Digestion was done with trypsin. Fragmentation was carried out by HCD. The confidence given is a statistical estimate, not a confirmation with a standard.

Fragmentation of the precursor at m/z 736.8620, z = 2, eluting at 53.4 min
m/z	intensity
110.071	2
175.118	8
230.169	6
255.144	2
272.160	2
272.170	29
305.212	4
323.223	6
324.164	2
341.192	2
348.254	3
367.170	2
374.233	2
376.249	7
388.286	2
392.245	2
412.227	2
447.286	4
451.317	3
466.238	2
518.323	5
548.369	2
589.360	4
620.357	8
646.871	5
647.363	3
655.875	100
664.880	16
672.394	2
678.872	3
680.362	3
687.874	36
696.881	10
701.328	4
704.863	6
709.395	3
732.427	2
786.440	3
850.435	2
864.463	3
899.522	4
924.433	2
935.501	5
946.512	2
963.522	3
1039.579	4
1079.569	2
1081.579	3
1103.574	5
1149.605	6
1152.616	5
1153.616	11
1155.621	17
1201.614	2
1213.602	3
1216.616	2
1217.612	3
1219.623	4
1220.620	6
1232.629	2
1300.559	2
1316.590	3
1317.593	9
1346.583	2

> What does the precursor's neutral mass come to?
Subtract 1.00728 from the m/z and multiply the result by 2: 1471.709 Da.

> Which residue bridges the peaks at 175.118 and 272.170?
The spacing comes out at 97.052. That corresponds to proline (P), residue mass 97.053.

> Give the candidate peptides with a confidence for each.
(tmtpro)-AAAAM(ox)NLAS(ph)PR, probability 99%

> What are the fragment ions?
175.118 is y1 | 255.144 is y2-17 | 272.170 is y2 | 305.212 is cleaved tag | 341.192 is y3-98 | 348.254 is a1 | 376.249 is b1 | 412.227 is y4-98 | 447.286 is b2 | 518.323 is b3 | 589.360 is b4 | 672.394 is b5-64 | 687.874 is precursor-98^2 | 704.863 is precursor-64^2 | 786.440 is b6-64 | 850.435 is b6 | 899.522 is b7-64 | 963.522 is b7 | 1103.574 is b9-98

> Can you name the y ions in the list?
y1 and y2.

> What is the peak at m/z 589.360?
Ion b4 is the peak at m/z 589.360: the first 4 residues (AAAA), charge 1+.

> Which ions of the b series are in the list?
b1, b2, b3, b4, b6 and b7.

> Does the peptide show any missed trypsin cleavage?
No missed sites.